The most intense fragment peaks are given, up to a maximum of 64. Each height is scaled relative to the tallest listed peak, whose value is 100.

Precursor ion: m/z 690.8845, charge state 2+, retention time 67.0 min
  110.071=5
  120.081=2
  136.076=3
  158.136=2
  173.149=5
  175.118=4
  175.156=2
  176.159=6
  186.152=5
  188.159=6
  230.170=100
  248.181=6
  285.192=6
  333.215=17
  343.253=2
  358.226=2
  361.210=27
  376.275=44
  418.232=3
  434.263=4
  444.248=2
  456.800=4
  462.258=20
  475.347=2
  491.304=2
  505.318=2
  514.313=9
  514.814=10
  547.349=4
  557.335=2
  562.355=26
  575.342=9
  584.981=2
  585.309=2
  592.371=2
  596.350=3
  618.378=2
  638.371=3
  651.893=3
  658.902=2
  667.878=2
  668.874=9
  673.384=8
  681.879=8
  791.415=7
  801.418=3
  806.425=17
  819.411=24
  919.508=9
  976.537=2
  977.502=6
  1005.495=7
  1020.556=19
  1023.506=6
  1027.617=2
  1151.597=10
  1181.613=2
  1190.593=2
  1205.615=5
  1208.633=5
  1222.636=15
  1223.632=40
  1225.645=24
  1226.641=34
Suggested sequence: (tmt)-MTLDEWK(tmt) (prob. 95%)
Chemical formula: C57[13C]8H103N11[15N]2O17S
Monoisotopic mass: 1379.7525 Da
Explained intensity: 57%
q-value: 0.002
Observed mass: 1379.754 Da
Order not fixed by the main ion series: D4-E5
Fragment ions: 230.170: whole tag | 333.215: a1 | 361.210: b1 | 376.275: y1 | 434.263: a2 | 444.248: b2-H2O | 462.258: b2 | 547.349: a3 | 557.335: b3-H2O | 562.355: y2 | 575.342: b3 | 673.384: y3-H2O | 681.879: parent-H2O^2 | 791.415: a5 | 806.425: y4 | 819.411: b5 | 919.508: y5 | 977.502: a6 | 1005.495: b6 | 1020.556: y6

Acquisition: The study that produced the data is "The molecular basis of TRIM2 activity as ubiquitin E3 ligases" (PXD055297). Species in the dataset: Homo sapiens and Mus musculus. Sample details: method: TMT isobaric labelling, high pH reversed-phase fractionation, nanoLC-MS/MS DDA; fraction: fraction 3. The proteins underwent trypsin digestion. The fragments were produced by HCD.